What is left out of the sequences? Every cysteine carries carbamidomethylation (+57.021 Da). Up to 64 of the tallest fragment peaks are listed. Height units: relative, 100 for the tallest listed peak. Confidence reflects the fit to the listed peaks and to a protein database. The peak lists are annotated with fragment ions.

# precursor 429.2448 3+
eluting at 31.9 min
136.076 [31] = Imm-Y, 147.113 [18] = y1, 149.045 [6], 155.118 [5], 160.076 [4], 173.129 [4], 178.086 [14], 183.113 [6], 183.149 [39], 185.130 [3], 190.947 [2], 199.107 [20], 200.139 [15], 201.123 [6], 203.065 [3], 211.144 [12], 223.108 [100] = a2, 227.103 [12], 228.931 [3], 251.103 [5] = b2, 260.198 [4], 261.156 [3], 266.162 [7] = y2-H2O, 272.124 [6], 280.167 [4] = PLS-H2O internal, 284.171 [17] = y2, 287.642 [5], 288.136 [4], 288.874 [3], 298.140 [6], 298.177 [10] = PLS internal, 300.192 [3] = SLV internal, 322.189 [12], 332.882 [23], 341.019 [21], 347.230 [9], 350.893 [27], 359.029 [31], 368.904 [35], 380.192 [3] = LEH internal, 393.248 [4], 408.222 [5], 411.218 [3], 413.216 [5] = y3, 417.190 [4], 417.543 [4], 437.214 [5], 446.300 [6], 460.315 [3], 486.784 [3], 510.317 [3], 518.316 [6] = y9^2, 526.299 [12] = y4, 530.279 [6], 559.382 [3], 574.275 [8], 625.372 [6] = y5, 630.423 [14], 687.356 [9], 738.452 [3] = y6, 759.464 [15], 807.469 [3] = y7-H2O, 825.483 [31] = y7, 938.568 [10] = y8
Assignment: SYPLSLVLEHK
Assignment confidence: 99%
PTMs: none
Calculated mass: 1284.7078 Da
Mass error: +3.7 ppm
Explained intensity: 39%
Cleavages seen: 9 of 10
Order taken from the database: S1-Y2

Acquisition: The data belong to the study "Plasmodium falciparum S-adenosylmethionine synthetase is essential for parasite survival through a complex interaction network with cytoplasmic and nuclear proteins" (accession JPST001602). Sample conditions: organism: Plasmodium falciparum; strain: NF54; extract: streptavidin pull-down of biotinylated proteins; method: nanoLC-MS/MS Orbitrap Exploris 480 DDA positive mode. The protein sample was treated with trypsin for digestion. Fragmentation was done with HCD.